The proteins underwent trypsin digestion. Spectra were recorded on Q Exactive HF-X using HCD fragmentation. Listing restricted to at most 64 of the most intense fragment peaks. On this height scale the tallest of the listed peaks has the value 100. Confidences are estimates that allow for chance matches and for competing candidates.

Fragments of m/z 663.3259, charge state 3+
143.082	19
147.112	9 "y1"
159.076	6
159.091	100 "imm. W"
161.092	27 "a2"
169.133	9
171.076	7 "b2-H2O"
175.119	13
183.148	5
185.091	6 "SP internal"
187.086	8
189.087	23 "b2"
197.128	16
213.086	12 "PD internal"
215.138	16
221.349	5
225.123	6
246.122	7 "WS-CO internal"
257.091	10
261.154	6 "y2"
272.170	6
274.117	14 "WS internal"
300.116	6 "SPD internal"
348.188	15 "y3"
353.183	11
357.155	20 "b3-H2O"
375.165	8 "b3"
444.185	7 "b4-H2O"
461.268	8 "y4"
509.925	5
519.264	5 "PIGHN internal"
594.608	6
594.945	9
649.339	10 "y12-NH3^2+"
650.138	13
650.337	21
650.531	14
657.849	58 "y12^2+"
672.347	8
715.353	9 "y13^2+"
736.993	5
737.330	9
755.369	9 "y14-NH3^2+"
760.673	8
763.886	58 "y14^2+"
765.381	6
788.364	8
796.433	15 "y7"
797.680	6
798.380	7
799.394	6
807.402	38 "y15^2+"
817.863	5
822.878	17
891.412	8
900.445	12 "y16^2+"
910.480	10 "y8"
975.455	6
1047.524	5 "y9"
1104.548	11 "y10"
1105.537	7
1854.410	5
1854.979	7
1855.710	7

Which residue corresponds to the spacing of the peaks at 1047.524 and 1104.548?
The step is 57.024; glycine (G) has residue mass 57.021 and matches it.

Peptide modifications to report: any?
None.

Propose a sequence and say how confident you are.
{"STWSPDPIGHNPTHLSNK": "firm, 99%"}

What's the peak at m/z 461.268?
Identity of m/z 461.268: y4 - the last 4 residues (LSNK), charge 1+.